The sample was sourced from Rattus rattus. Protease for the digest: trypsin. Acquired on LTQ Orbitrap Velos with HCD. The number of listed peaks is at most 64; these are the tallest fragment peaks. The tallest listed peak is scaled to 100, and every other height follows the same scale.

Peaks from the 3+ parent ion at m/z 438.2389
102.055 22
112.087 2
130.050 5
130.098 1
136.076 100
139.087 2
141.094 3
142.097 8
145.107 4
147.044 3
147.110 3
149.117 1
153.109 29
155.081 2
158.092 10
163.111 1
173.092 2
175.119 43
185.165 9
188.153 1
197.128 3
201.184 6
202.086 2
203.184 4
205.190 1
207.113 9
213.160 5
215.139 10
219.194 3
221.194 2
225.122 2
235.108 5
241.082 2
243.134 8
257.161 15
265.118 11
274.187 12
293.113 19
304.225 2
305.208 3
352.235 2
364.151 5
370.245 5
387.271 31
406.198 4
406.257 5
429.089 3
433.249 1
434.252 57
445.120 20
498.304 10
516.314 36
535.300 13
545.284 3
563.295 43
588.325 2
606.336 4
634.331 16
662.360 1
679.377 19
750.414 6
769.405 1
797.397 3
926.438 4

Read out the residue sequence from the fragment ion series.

The precursor m/z of 438.2389 at charge 3+ translates to a neutral mass of 1311.695 Da.

In the y series, reading runs from the C-terminus and begins at water plus a proton (19.018):
y1 175.119: +156.101 = R
y2 274.187: +99.068 = V
y3 387.271: +113.084 = L/I
y4 516.314: +129.043 = E
y5 679.377: +163.063 = Y
y6 750.414: +71.037 = A
From the last y ion to the whole peptide (MH+): 562.29 = maybe E + E, after taking off the terminal +304.21

b ions, from the N-terminus, starting at a proton (1.007):
b1 434.252: +433.245 = E with the terminal +304.21
b2 563.295: +129.043 = E
b3 634.331: +71.036 = A
b4 797.397: +163.066 = Y
b5 926.438: +129.041 = E
MH+ minus water minus the last b ion: 368.25 = unidentified residues

The peptide matched here is [iTRAQ8plex]-EEAYELVR; its mass is calculated as 1311.698 Da. The masses do not tell L from I, so that choice is not read from the ladders.

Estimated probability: 0.99
Fragment matches: 102.055 is immonium E, 112.087 is immonium R-NH3, 136.076 is immonium Y, 158.092 is y1-NH3, 175.119 is y1, 185.165 is int LV-CO, 207.113 is int AY-CO, 213.160 is int LV, 215.139 is int EL-CO, 225.122 is int EL-H2O, 235.108 is int AY, 243.134 is int EL, 257.161 is y2-NH3, 265.118 is int YE-CO, 274.187 is y2, 293.113 is int YE, 305.208 is cleaved tag, 364.151 is int EAY, 370.245 is y3-NH3, 387.271 is y3, 406.198 is int YEL, 406.257 is a1, 434.252 is b1, 498.304 is y4-H2O, 516.314 is y4, 535.300 is a2, 545.284 is b2-H2O, 563.295 is b2, 606.336 is a3, 634.331 is b3, 679.377 is y5, 750.414 is y6, 769.405 is a4, 797.397 is b4, 926.438 is b5